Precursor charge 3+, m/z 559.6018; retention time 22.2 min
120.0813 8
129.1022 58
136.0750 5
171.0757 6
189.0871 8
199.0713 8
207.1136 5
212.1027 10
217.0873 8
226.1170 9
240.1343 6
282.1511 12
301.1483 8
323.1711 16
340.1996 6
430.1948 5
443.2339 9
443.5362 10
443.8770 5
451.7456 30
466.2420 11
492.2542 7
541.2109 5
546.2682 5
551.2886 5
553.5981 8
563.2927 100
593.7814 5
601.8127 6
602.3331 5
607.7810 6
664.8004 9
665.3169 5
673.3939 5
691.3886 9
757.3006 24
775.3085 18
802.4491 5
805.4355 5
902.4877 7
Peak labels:
| m/z | ion |
|---|---|
| 466.2420 | y4 |
| 563.2927 | y5 +P |
| 282.1511 | y5(2+) |
| 691.3886 | y6 +K |
| 805.4355 | y7 +N |
| 902.4877 | y8 +P |
| 451.7456 | y8(2+) |
| 601.8127 | y11(2+) +KGD |
| 775.3085 | b7 |
| 546.2682 | y5-NH3 |
| 443.2339 | y8-NH3(2+) |
| 199.0713 | b2-H2O |
| 757.3006 | b7-H2O |
| 189.0871 | a2 |
| 553.5981 | precursor-H2O(3+) |
| 212.1027 | int(PN) |
| 301.1483 | int(KGD) |
| 340.1996 | int(PNK) |
| 430.1948 | int(EKGD) |
| 120.0813 | immonium F |
ID: ESEEKGDPNKPSGFR (high)
Elemental formula: C70H109N21O27
Precursor error: +2.0 ppm
Matched intensity: 61%
Observed mass: 1675.784 Da

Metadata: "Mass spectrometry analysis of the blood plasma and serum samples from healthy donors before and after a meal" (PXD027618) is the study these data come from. Species: Homo sapiens. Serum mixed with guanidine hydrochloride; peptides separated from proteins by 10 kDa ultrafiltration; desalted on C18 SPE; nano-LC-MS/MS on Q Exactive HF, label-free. Conditions of this sample: material: blood serum; clinical group: healthy; extract: endogenous peptides (below 10 kDa ultrafiltrate, C18 desalted). Protease: none. MS used: Q Exactive HF.